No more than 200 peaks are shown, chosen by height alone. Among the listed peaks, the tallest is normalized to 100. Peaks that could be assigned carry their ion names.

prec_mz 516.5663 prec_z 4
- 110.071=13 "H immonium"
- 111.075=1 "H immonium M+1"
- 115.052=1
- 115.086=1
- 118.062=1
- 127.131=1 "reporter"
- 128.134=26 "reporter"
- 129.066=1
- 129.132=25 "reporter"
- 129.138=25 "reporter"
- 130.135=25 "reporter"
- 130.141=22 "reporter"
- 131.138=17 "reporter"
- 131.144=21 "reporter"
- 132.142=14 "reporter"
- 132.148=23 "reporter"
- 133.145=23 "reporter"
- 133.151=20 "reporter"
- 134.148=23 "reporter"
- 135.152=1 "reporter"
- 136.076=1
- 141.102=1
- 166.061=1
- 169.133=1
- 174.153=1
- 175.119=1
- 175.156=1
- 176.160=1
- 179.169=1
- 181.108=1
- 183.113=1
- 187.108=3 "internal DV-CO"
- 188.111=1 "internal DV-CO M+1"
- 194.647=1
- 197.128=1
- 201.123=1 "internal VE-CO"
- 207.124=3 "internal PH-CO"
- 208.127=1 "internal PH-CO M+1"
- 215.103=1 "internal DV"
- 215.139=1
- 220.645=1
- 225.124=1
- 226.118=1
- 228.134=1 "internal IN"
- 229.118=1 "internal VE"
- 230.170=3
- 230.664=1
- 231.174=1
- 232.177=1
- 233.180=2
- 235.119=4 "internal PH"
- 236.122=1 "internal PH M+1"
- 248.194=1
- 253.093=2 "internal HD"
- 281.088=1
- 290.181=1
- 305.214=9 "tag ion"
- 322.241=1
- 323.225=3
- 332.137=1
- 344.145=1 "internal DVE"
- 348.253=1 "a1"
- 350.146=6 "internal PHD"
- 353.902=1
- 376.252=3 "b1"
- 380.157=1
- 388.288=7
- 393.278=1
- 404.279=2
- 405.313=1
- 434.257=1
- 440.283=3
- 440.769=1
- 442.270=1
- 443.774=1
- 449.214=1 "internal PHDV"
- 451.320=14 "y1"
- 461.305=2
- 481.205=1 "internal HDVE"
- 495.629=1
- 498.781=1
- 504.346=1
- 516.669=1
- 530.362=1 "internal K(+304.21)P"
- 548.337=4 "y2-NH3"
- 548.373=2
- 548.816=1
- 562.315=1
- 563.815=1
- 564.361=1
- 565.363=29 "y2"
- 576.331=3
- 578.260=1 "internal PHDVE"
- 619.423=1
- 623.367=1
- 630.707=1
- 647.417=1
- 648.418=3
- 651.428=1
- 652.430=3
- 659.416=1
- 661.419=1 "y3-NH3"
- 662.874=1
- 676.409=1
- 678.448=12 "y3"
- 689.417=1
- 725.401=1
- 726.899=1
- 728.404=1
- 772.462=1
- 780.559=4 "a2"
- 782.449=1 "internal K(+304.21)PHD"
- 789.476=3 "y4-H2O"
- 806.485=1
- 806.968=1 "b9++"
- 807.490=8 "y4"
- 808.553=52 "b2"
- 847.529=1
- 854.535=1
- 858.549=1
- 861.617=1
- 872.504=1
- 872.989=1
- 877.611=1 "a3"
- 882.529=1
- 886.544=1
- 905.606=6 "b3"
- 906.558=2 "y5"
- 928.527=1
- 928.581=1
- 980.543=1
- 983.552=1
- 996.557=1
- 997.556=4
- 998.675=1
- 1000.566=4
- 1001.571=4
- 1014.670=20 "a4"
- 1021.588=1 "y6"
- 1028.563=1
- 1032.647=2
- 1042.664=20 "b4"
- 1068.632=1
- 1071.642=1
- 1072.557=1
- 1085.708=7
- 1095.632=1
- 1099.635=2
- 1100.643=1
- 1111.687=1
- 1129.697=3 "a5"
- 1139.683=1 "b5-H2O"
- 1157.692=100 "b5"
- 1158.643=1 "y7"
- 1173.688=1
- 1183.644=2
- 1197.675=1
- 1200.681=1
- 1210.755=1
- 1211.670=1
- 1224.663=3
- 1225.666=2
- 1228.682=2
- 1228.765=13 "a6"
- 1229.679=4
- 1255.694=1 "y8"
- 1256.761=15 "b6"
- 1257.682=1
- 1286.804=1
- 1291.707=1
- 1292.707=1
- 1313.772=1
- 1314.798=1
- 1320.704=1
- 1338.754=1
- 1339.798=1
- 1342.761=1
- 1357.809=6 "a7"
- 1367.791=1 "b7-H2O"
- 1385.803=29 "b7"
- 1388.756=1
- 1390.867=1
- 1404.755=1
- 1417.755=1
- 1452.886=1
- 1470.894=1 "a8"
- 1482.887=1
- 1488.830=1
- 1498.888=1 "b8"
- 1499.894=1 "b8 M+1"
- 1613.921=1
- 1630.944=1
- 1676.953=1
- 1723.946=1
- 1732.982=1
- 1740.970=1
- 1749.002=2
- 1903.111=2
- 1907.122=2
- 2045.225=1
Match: (+304.21)-AK(+304.21)PHDVEINK(+304.21) (99%)
Molecular formula: C74[13C]21H158N18[15N]6O25
Precursor error: +0.2 ppm
Bond coverage: 9 of 9
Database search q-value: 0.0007
Protein: Vesicle-associated membrane protein-associated protein B (Vapb, Q9Z269)
Protein's organism: Rattus norvegicus
Precursor neutral mass: 2062.236 Da

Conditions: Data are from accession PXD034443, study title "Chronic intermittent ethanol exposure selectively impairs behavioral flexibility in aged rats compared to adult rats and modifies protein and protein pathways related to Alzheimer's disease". Material from Rattus norvegicus was analysed. Conditions of this sample: material: hippocampus; time: aged (70 weeks old at start); tmt mix: ethanol gavage and water gavage rats; fraction: 7. For digestion, trypsin was used. The measurements were made on Q Exactive HF.